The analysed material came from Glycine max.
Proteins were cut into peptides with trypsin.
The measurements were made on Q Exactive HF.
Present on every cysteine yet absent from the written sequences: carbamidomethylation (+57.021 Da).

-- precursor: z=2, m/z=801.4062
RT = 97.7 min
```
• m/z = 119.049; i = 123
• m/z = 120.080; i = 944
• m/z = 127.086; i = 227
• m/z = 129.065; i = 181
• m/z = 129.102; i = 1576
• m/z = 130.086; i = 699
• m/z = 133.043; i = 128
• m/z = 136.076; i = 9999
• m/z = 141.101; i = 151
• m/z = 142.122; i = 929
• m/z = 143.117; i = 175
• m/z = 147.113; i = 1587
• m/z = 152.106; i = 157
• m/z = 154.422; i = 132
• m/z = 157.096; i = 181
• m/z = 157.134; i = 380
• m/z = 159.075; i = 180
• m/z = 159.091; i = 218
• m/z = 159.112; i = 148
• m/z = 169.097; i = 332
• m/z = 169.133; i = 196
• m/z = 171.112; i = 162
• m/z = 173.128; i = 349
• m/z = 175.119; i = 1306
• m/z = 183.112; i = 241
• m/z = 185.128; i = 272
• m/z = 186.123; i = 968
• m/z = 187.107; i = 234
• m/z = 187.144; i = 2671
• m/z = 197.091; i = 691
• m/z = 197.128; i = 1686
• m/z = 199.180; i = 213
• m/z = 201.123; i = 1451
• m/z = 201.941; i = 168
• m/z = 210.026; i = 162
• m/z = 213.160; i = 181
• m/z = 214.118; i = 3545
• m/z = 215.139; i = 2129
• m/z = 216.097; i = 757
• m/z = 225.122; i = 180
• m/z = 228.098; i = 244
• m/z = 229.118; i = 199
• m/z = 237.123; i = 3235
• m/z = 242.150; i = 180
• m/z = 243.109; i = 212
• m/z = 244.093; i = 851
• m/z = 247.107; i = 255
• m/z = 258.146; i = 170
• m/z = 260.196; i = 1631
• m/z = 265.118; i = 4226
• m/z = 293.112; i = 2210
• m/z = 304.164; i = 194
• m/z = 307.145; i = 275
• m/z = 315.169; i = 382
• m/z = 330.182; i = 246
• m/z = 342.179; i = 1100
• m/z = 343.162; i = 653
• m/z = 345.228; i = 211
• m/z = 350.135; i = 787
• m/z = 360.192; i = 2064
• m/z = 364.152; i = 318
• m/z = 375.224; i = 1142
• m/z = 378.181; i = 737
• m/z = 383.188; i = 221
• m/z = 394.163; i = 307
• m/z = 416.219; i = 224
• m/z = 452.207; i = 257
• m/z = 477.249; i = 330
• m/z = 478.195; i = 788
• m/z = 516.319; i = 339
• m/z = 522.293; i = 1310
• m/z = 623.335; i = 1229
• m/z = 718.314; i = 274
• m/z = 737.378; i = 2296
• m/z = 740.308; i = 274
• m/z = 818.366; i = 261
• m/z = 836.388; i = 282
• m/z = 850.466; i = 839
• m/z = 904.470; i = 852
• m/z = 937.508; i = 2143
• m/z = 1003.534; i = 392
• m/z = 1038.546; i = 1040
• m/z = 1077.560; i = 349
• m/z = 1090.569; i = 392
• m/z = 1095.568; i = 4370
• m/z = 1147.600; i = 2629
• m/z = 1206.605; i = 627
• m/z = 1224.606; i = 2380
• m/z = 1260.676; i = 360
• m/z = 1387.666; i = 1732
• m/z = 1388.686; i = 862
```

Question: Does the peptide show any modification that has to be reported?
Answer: No, none to report.

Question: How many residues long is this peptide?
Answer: Length: 14 residues.

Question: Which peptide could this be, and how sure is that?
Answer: {"ITYEGTSINTFDLK": "99%"}

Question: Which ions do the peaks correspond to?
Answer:
147.113,y1
260.196,y2
375.224,y3
522.293,y4
623.335,y5
737.378,y6
850.466,y7
937.508,y8
1038.546,y9
1095.568,y10
1224.606,y11
1387.666,y12
215.139,b2
129.102,y1-H2O
130.086,y1-NH3
1077.560,y10-H2O
1206.605,y11-H2O
197.128,b2-H2O
360.192,b3-H2O
187.144,a2
159.075,GT internal
173.128,SI-CO internal
183.112,SI-H2O internal
201.123,SI internal
216.097,NT internal
229.118,DL internal
237.123,TY-CO internal
247.107,TY-H2O internal
265.118,TY internal
293.112,YE internal
315.169,SIN internal
350.135,YEG internal
364.152,TFD internal
394.163,TYE internal
478.195,NTFD internal
120.080,imm. F
136.076,imm. Y